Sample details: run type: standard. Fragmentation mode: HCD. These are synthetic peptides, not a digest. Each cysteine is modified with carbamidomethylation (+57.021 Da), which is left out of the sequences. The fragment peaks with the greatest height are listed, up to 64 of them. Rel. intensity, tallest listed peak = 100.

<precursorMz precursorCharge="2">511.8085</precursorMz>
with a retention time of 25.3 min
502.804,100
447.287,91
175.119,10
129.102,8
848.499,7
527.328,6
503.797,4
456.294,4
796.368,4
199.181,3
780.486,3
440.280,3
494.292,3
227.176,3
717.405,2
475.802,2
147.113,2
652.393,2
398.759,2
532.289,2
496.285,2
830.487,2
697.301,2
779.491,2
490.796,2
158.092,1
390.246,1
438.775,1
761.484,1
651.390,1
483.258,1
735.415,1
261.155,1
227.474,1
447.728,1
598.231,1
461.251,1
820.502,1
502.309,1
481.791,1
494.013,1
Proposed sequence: EPLRAPALR
How sure: confident, 99%
PTMs: none | Molecular formula: C45H79N15O12 | Calculated mass: 1021.6033 Da | Share of listed intensity explained: 81% | Residues whose order the peaks leave open: L3-R4, P6-A7
Labelled peaks: 158.09 (y1-NH3), 175.12 (y1), 390.25 (y7-NH3²⁺), 398.76 (y7²⁺), 438.78 (y8-NH3²⁺), 447.29 (y8²⁺), 456.29 (y4), 496.29 (b4), 502.80 (p-H2O²⁺), 527.33 (y5), 717.41 (b7-H2O), 735.42 (b7), 779.49 (y7-NH3), 820.50 (a8), 830.49 (b8-H2O), 848.50 (b8)